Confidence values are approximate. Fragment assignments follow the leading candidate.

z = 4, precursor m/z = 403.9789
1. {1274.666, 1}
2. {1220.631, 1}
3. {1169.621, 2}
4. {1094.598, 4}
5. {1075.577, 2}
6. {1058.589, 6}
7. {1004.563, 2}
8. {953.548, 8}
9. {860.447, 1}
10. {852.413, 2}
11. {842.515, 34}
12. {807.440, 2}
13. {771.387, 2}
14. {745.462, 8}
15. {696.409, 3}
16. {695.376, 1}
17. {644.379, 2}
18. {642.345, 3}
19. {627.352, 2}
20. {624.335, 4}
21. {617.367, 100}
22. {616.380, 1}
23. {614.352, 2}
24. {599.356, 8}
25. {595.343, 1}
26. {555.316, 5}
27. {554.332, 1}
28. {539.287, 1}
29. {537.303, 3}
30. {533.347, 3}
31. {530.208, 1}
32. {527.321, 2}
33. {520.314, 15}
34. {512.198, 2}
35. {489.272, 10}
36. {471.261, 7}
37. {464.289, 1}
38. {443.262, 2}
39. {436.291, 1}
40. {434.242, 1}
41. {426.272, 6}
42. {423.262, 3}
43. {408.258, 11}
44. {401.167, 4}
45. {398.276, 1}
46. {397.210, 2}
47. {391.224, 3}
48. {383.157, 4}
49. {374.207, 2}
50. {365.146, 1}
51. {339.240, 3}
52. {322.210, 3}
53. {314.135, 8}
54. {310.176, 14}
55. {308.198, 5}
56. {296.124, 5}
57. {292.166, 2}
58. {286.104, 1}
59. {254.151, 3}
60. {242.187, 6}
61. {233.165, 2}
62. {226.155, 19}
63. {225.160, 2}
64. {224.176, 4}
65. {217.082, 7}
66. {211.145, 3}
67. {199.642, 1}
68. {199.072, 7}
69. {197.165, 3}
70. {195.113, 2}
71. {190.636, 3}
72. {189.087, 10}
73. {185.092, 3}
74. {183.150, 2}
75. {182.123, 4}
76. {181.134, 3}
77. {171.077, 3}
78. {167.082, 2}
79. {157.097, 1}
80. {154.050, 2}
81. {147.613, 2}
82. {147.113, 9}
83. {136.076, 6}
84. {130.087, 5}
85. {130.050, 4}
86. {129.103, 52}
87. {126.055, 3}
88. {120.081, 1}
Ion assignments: 147.113 = y_1, 310.176 = y_2, 423.262 = y_3, 520.314 = y_4, 617.367 = y_5, 745.462 = y_6, 842.515 = y_7, 1058.589 = y_9, 1274.666 = y_11, 242.187 = b_2, 339.240 = b_3, 426.272 = b_4, 555.316 = b_5, 642.345 = b_6, 771.387 = b_7, 129.103 = y_1-H2O, 130.087 = y_1-NH3, 292.166 = y_2-H2O, 953.548 = y_8-H2O, 1169.621 = y_10-H2O, 224.176 = b_2-H2O, 225.160 = b_2-NH3, 322.210 = b_3-NH3, 408.258 = b_4-H2O, 537.303 = b_5-H2O, 624.335 = b_6-H2O, 1075.577 = b_10-H2O, 398.276 = a_4, 527.321 = a_5, 614.352 = a_6, 157.097 = int(PS-CO), 167.082 = int(PS-H2O), 183.150 = int(LP-CO), 185.092 = int(PS), 189.087 = int(SE-CO), 195.113 = int(PP), 199.072 = int(SE-H2O), 211.145 = int(LP), 217.082 = int(SE), 226.155 = int(PK), 296.124 = int(PSE-H2O), 308.198 = int(PPL), 314.135 = int(PSE), 374.207 = int(PLY), 401.167 = int(PSES), 436.291 = int(KPPL), 471.261 = int(PPLY), 530.208 = int(PSESE), 533.347 = int(PKPPL), 696.409 = int(PKPPLY), 136.076 = Y immonium
Assignment: KLPSESEPKPPLYK
Estimated confidence: firm
Calculated mass: 1611.8872 Da
Explained intensity: 82%
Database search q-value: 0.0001
Measured neutral mass: 1611.886 Da
Order not fixed by the main ion series: K1-L2

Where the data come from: Organisms in this study: Spodoptera frugiperda and Trichoplusia ni. Sample conditions: strain: High Five; material: cells; extract: tryptic peptides, high pH reversed-phase prefractionated; method: MaxQuant Andromeda peak list, HCD FTMS. Proteolytic enzyme: trypsin. Where isotope peaks gave a fragment's charge, it was converted to its singly charged m/z.